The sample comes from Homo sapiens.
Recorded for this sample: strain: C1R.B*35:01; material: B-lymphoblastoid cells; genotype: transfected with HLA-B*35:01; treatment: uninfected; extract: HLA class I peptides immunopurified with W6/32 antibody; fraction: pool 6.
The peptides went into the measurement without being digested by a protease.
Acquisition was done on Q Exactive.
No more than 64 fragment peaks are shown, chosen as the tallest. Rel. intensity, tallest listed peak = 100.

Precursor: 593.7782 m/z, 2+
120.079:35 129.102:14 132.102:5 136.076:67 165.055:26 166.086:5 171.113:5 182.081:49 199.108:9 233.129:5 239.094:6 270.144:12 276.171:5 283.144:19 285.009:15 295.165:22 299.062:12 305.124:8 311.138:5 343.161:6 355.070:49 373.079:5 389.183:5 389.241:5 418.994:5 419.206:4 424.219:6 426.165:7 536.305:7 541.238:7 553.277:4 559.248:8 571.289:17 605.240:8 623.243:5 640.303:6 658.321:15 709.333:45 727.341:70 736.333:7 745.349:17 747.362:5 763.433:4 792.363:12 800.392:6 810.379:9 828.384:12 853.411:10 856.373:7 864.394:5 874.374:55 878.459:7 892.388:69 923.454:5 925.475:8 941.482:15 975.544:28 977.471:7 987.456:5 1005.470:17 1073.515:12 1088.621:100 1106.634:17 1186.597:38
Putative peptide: TPAPGFSSM[Oxidation]LY (98%)
Mods: oxidation on M9 | Chemical formula: C54H79N11O17S | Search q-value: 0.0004 | Protein: Helicase MOV-10 (MOV10, Q9HCE1) | Protein positions: 49-59 | Protein's organism: Homo sapiens | Residues whose order the peaks leave open: T1-P2, P4-G5
Identified fragments: 120.079: Imm-F | 136.076: Imm-Y | 171.113: a2 | 182.081: y1 | 199.108: b2 | 270.144: b3 | 295.165: y2 | 389.183: PGFS internal | 424.219: b5 | 553.277: b6-H2O | 571.289: b6 | 640.303: b7-H2O | 658.321: b7 | 727.341: b8-H2O | 745.349: b8 | 828.384: b9-CH4SO | 853.411: y8-CH4SO | 864.394: a9 | 874.374: b9-H2O | 892.388: b9 | 977.471: a10 | 987.456: b10-H2O | 1005.470: b10